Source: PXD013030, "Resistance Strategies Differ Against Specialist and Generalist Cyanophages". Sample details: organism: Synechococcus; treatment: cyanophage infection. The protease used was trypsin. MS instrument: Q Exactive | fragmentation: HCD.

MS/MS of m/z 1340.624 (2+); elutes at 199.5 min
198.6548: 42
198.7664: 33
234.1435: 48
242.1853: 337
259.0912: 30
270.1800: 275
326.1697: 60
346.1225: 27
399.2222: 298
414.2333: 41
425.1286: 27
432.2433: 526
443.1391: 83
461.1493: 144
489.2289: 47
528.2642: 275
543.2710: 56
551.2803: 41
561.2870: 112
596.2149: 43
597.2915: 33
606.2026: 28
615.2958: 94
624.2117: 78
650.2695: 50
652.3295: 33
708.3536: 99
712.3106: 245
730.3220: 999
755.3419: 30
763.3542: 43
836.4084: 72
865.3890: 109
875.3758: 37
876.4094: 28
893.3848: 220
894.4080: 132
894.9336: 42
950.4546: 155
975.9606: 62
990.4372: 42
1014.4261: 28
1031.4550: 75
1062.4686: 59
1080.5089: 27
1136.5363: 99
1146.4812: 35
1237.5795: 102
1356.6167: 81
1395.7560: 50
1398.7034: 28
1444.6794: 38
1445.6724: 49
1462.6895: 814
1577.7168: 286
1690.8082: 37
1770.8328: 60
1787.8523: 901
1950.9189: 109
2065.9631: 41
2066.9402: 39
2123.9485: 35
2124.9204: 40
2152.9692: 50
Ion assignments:
234.1435  y2 +SK
432.2433  y4 +PT
561.2870  y5 +E
708.3536  y6 +F
836.4084  y7 +Q
950.4546  y8 +N
1136.5363  y9 +W
1237.5795  y10 +T
1462.6895  y12 +PQ
1577.7168  y13 +D
1690.8082  y14 +I
1787.8523  y15 +P
1950.9189  y16 +Y
975.9606  y16^2+
2152.9692  y18 +SD
270.1800  b2 +[+57.0215]-IV
399.2222  b3 +E
528.2642  b4 +E
615.2958  b5 +S
730.3220  b6 +D
893.3848  b7 +Y
990.4372  b8 +P
414.2333  y4-H2O
543.2710  y5-H2O
1444.6794  y12-H2O
1445.6724  y12-NH3
1770.8328  y15-NH3
597.2915  b5-H2O
712.3106  b6-H2O
875.3758  b7-H2O
242.1853  a2
865.3890  a7
259.0912  internal EE
326.1697  internal PID
346.1225  internal EES
461.1493  internal EESD
489.2289  internal DYPI
551.2803  internal PIDPQ
652.3295  internal PIDPQT
755.3419  internal PQTWNQ
Sequence: [+57.0215]-IVEESDYPIDPQTWNQFEPTSK
Conf.: 75%
Competing matches: none of these (25%)